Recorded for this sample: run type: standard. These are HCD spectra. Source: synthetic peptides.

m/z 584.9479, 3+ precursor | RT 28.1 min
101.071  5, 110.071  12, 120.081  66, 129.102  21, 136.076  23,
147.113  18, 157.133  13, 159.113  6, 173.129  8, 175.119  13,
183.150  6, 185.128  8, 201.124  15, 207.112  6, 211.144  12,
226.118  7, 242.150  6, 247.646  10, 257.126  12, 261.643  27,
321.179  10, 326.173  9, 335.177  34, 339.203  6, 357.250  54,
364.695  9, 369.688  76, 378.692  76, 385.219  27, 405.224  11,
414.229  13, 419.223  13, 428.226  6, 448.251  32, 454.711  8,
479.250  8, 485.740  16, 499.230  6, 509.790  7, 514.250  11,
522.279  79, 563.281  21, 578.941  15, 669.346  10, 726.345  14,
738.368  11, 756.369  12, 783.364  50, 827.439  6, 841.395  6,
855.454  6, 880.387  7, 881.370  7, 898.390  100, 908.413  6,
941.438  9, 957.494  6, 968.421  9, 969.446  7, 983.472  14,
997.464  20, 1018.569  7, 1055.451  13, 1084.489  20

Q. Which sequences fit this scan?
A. RLDHFSVDGYDSSVR
Confidence: high
Runners-up: n/a

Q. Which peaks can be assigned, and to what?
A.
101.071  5 [none], 110.071  12 [H immonium], 120.081  66 [F immonium], 129.102  21 [none], 136.076  23 [Y immonium],
147.113  18 [none], 157.133  13 [none], 159.113  6 [none], 173.129  8 [none], 175.119  13 [y1],
183.150  6 [none], 185.128  8 [none], 201.124  15 [none], 207.112  6 [none], 211.144  12 [none],
226.118  7 [none], 242.150  6 [none], 247.646  10 [none], 257.126  12 [none], 261.643  27 [b4++],
321.179  10 [none], 326.173  9 [b5-H2O++], 335.177  34 [b5++], 339.203  6 [none], 357.250  54 [none],
364.695  9 [none], 369.688  76 [b6-H2O++], 378.692  76 [b6++], 385.219  27 [b3], 405.224  11 [none],
414.229  13 [none], 419.223  13 [b7-H2O++], 428.226  6 [b7++], 448.251  32 [y4], 454.711  8 [none],
479.250  8 [none], 485.740  16 [b8++], 499.230  6 [y9++], 509.790  7 [none], 514.250  11 [b9++],
522.279  79 [b4], 563.281  21 [y5], 578.941  15 [precursor-H2O+++], 669.346  10 [b5], 726.345  14 [y6],
738.368  11 [b6-H2O], 756.369  12 [none], 783.364  50 [y7], 827.439  6 [none], 841.395  6 [none],
855.454  6 [b7], 880.387  7 [y8-H2O], 881.370  7 [y8-NH3], 898.390  100 [y8], 908.413  6 [none],
941.438  9 [none], 957.494  6 [none], 968.421  9 [none], 969.446  7 [none], 983.472  14 [none],
997.464  20 [y9], 1018.569  7 [none], 1055.451  13 [none], 1084.489  20 [y10]

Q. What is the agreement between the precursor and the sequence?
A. The calculated m/z comes out at 584.9482, for an error of -0.5 ppm.

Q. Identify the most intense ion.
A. For m/z 898.390, the assignment is y8: the last 8 residues (DGYDSSVR), charge 1+.

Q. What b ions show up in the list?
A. b3, b4, b5, b6, b7, b8 and b9.

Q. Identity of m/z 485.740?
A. The signal at m/z 485.740 is annotated b8++: the first 8 residues (RLDHFSVD), charge 2+.